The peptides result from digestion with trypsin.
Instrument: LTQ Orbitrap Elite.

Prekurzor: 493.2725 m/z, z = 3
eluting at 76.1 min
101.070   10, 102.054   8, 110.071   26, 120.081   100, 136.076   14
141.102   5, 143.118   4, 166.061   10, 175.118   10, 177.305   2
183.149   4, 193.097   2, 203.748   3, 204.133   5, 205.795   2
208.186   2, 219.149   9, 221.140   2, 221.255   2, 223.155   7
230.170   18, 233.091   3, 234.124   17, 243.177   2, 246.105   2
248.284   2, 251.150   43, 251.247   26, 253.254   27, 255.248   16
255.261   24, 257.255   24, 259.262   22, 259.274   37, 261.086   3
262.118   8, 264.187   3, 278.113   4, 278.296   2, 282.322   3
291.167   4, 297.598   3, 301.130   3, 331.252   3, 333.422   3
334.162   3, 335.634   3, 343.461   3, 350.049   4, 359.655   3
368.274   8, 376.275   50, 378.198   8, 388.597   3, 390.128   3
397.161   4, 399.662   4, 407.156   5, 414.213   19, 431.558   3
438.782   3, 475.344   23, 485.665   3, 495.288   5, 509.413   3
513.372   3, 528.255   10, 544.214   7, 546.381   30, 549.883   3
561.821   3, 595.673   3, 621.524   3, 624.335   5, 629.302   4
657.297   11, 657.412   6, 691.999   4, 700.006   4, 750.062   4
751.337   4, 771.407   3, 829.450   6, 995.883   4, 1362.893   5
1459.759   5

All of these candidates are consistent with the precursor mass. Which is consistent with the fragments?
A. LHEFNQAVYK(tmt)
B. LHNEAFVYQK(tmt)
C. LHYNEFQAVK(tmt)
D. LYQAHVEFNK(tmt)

The answer is C.

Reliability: 0.99
Identified fragments:
* 101.070 = immonium Q
* 102.054 = immonium E
* 110.071 = immonium H
* 120.081 = immonium F
* 136.076 = immonium Y
* 223.155 = a2
* 230.170 = whole tag
* 251.150 = b2
* 278.113 = internal YN
* 301.130 = internal HY
* 376.275 = y1
* 407.156 = internal YNE
* 414.213 = b3
* 475.344 = y2
* 528.255 = b4
* 544.214 = internal HYNE
* 546.381 = y3
* 629.302 = a5
* 657.297 = b5
* 657.412 = y4-NH3